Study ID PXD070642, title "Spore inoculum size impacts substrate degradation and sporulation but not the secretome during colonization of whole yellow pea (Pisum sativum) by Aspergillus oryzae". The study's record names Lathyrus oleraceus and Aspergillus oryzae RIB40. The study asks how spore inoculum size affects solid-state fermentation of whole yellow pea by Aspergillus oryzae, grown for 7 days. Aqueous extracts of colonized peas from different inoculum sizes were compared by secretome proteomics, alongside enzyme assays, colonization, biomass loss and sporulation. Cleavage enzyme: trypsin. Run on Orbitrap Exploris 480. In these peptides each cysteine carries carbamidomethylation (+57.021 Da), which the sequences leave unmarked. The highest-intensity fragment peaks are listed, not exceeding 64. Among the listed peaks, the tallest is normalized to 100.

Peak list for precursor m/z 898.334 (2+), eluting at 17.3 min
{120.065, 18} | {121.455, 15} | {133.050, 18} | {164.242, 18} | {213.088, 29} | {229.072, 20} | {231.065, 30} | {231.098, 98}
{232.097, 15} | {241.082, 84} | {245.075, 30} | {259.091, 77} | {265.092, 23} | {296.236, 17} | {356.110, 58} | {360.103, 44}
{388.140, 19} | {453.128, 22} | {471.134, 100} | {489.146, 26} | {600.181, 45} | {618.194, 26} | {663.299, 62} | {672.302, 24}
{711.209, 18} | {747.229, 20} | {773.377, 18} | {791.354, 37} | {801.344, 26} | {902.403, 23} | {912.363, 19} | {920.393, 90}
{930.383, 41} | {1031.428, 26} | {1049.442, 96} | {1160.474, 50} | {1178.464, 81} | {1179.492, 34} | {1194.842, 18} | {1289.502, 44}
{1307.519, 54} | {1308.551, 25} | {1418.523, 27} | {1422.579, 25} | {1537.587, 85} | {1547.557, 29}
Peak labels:
120.07,y1 +T
663.30,y5
791.35,y6 +Q
920.39,y7 +E
1049.44,y8 +E
1178.46,y9 +E
1307.52,y10 +E
1537.59,y12 +DD
259.09,b2 +EE
489.15,b4 +DD
618.19,b5 +E
747.23,b6 +E
1289.50,b10
1418.52,b11 +E
1547.56,b12 +E
902.40,y7-H2O
1031.43,y8-H2O
1160.47,y9-H2O
241.08,b2-H2O
356.11,b3-H2O
471.13,b4-H2O
600.18,b5-H2O
231.10,a2
245.08,internal ED
360.10,internal EDD
Proposed peptide: EEDDEEEEQREEET
Conf.: 99%
Modified residues: none; Molecular formula: C68H102N18O39; Matched intensity: 74%; Backbone bonds with an ion: 11 of 13; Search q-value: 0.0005; Order not fixed by the main ion series: none